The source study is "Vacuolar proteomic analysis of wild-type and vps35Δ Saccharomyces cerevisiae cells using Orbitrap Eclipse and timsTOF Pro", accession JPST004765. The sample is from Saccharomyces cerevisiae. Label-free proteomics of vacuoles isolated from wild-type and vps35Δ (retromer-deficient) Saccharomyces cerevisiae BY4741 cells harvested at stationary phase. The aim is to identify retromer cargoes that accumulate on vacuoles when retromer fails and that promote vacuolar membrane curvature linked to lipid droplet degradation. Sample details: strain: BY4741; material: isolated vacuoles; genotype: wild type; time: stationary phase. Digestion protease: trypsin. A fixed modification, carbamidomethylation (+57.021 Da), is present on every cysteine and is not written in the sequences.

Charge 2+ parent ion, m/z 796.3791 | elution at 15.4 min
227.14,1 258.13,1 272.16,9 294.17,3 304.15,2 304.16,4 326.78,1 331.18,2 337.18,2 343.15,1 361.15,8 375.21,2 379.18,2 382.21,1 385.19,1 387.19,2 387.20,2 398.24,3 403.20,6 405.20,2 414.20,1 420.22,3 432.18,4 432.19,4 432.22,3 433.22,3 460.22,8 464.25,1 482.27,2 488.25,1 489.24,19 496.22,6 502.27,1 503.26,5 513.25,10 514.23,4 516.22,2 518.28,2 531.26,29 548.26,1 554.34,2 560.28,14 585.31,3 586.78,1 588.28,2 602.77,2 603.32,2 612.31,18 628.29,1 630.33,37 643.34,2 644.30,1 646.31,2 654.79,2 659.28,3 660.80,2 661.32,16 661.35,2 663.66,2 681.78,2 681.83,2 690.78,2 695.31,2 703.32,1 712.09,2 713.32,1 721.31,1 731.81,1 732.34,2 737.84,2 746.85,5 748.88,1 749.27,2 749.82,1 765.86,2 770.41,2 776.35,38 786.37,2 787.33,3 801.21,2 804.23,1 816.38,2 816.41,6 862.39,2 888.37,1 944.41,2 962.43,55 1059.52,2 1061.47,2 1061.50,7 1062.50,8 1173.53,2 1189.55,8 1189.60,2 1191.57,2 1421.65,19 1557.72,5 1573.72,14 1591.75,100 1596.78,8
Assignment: VATMQVWDTAGQER
Est. probability: 99%
Also possible: -
Calculated mass: 1590.7460 Da
Mass error: -1.5 ppm
Explained intensity: 74%
Protein's organism: Saccharomyces cerevisiae
Assignments: parent = 1591.75, y(8) = 962.43, y(7) = 776.35, b(6) = 630.33, b(5) = 531.26, y(12) = 1421.65, y(4) = 489.24, b(6)-H2O = 612.31, y(6) = 661.32, y(5) = 560.28, b(5)-H2O = 513.25, b(3) = 272.16, TMQV internal = 460.22, y(10) = 1189.55, y(9) isotope = 1062.50, y(9) = 1061.50, b(4) = 403.20, b(7) = 816.41, a(5) = 503.26, y(13)^2 = 746.85, b(5)-NH3 = 514.23, y(2) = 304.16, ATMQ internal = 432.19, y(3) = 432.22, y(11)^2 = 660.80, y(13)-H2O^2 = 737.84, a(4) = 375.21, y(8)-H2O = 944.41, y(10)-NH3^2 = 586.78, y(3)-H2O = 414.20, y(6)-NH3 = 644.30, b(4)-H2O = 385.19